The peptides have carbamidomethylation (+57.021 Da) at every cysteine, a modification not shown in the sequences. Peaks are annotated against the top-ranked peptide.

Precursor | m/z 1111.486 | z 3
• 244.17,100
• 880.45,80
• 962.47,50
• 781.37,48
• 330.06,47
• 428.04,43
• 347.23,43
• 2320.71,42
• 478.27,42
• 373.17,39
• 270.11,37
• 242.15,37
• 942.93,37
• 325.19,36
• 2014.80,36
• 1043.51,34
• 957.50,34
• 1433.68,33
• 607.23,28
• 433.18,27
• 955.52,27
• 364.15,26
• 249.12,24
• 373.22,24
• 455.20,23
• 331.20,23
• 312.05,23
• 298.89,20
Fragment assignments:
* 244.17 = y2
* 270.11 = b3-H2O
* 331.20 = y3
* 364.15 = internal-TFD
* 478.27 = y4
* 781.37 = y7
* 880.45 = y8
* 1043.51 = y9
* 1433.68 = y12
Best match: GETFDQYEGSTYATGEYFDKYVSTDFSPK
Chance of being right: 90%
Modifications: none
Elemental formula: C151H206N32O54
Residues the ladder does not order: G1-Y17, F18-K20, S23-D25, P28-K29

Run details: Experimental condition: organism: Bacillus sp. For digestion, trypsin was used.